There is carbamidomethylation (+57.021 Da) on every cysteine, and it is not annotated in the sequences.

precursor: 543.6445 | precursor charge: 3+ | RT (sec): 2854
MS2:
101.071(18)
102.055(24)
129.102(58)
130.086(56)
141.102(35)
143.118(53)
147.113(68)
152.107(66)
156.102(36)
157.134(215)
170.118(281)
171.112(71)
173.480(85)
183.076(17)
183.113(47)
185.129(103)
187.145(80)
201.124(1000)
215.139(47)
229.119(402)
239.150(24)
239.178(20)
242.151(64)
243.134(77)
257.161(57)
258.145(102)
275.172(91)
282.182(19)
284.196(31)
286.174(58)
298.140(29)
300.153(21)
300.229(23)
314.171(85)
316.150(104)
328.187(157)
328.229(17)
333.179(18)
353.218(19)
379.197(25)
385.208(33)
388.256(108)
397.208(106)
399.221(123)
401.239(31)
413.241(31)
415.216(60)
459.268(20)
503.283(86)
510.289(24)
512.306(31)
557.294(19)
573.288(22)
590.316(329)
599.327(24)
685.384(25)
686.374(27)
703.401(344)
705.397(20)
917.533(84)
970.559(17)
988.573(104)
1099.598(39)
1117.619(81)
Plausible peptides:
1. DLVAIEAK[hydroxyisobutyryl]LSDLQK (probable, 90%)
Modified residues: hydroxyisobutyrylation on K8 | Mass error: +5.2 ppm | Intensity explained: 80% | Cleavages seen: 12 of 13 | Organism: Mus musculus | Order not fixed by the main ion series: D1-L2
Assignments:
| m/z | ion |
|---|---|
| 201.124 | a2+ |
| 229.119 | b2+ |
| 703.401 | y6+ |
| 590.316 | y5+ |
| 157.134 | int. AI-CO |
| 328.187 | b3+ |
| 399.221 | b4+ |
| 388.256 | y3+ |
| 316.150 | int. LSD |
| 988.573 | y8+ |
| 185.129 | int. AI |
| 258.145 | y2-NH3+ |
| 275.172 | y2+ |
| 503.283 | y4+ |
| 314.171 | int. AIE |
| 917.533 | y7+ |
| 1117.619 | y9+ |
| 243.134 | int. IE |
| 171.112 | int. VA |
| 147.113 | y1+ |
| 242.151 | int. LQ |
| 286.174 | int. AK[hydroxyisobutyryl] |
| 129.102 | y1-H2O+ |
| 257.161 | y2-H2O+ |
| 130.086 | y1-NH3+ |
| 143.118 | int. VA-CO |
| 215.139 | int. IE-CO |
| 1099.598 | y9-H2O+ |
| 385.208 | int. AIEA |
| 284.196 | int. LVA |
| 512.306 | b5+ |
| 413.241 | int. VAIE |
| 298.140 | int. LSD-H2O |
| 686.374 | y6-NH3+ |
| 685.384 | y6-H2O+ |
| 102.055 | immonium E |
| 573.288 | y5-NH3+ |
| 459.268 | y7++ |
| 101.071 | immonium Q |
| 970.559 | y8-H2O+ |

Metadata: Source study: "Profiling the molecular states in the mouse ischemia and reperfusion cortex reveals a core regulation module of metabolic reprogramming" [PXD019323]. Sampled organism(s): Mus musculus. The protease used was trypsin. Fragment spectra were generated by HCD and measured on Q Exactive Plus.